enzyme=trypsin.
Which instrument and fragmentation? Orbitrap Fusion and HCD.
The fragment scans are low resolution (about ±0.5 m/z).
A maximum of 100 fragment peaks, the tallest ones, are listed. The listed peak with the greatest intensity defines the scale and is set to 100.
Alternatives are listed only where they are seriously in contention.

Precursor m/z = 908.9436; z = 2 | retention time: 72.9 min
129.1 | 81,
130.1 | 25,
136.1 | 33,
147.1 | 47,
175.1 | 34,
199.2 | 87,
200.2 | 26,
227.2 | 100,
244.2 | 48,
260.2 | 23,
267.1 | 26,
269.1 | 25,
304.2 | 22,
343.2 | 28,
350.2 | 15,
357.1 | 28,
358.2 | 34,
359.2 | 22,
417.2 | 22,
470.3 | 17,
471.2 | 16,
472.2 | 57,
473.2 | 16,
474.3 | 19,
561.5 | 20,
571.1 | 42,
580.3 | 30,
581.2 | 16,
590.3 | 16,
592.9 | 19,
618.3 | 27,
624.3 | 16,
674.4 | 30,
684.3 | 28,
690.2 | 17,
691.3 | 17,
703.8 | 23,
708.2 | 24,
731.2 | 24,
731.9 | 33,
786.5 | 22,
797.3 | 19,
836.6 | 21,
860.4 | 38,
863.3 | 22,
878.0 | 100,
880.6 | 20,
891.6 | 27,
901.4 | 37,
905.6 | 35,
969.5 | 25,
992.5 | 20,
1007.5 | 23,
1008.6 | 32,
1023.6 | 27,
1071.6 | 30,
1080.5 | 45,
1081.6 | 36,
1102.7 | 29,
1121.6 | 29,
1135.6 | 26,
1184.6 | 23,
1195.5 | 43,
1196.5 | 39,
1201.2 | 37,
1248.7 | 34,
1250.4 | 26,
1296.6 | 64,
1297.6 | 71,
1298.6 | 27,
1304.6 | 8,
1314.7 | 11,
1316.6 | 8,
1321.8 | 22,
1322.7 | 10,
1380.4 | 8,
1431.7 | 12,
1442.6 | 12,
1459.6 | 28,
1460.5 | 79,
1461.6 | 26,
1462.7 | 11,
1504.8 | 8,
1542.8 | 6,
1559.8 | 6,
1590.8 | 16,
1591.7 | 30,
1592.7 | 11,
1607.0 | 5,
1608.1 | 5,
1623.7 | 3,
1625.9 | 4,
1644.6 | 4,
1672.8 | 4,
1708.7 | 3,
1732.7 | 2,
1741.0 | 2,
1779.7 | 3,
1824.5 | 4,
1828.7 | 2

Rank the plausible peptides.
{"LIMYTDGDSLQYIER": "99%"}

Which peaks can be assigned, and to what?
immonium Y = 136.1, y1 = 175.1, a2 = 199.2, b2 = 227.2, y2 = 304.2, b3 = 358.2, y3 = 417.2, y4 = 580.3, y5-17 = 691.3, y5 = 708.2, y8 = 1023.6, y9 = 1080.5, y9 isotope = 1081.6, y10 = 1195.5, y10 isotope = 1196.5, y11 = 1296.6, y12-17 = 1442.6, y12 = 1459.6, y13 = 1590.8, b14-17 = 1625.9

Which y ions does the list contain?
y1, y2, y3, y4, y5, y8, y9, y10, y11, y12 and y13.